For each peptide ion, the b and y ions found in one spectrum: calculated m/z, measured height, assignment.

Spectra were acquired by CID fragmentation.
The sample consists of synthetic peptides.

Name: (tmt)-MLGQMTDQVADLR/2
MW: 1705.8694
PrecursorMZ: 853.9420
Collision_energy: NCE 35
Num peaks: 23
288.203 65 y2+
361.211 15 b1+
403.230 3 y3+
474.295 16 b2+
531.316 7 b3+
573.336 4 y5+
617.298 2 y11++
659.375 15 b4+
673.840 1 y12++
701.394 53 y6+
790.415 13 b5+
816.421 6 y7+
891.463 6 b6+
917.469 8 y8+
1006.490 67 b7+
1048.509 9 y9+
1134.548 10 b8+
1176.568 4 y10+
1233.589 32 y11+
1304.654 7 b10+
1346.673 14 y12+
1419.681 100 b11+
1532.765 6 b12+

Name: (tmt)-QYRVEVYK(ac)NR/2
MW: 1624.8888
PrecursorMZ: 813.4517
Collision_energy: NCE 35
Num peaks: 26
289.162 2 y2+
358.229 22 b1+
361.203 1 y5++
453.256 9 b5++
459.267 9 y3+
475.259 3 y7++
502.790 8 b6++
521.292 10 b2+
553.309 3 y8++
584.322 6 b7++
622.331 18 y4+
634.841 38 y9++
669.374 33 b8++
677.393 28 b3+
721.399 92 y5+
726.396 100 b9++
776.462 25 b4+
850.442 16 y6+
905.504 81 b5+
949.510 39 y7+
1004.573 22 b6+
1105.611 4 y8+
1167.636 23 b7+
1268.675 6 y9+
1337.741 10 b8+
1451.784 45 b9+

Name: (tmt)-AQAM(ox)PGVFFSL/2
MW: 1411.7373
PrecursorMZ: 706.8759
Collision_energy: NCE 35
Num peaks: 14
219.134 2 y2+
366.202 7 y3+
429.266 1 b2+
500.303 5 b3+
513.271 45 y4+
612.339 1 y5+
647.338 54 b4+
766.413 42 y7+
801.413 2 b6+
900.481 100 b7+
913.449 4 y8+
984.486 1 y9+
1047.549 23 b8+
1194.618 4 b9+

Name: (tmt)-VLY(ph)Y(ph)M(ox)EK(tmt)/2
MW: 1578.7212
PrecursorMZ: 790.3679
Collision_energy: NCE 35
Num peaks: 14
329.239 100 b1+
376.276 86 y1+
442.323 49 b2+
505.318 22 y2+
569.710 1 y5++
626.252 10 y6++
652.354 10 y3+
685.352 20 b3+
895.383 10 y4+
928.382 11 b4+
1075.417 25 b5+
1138.413 34 y5+
1204.460 46 b6+
1251.497 68 y6+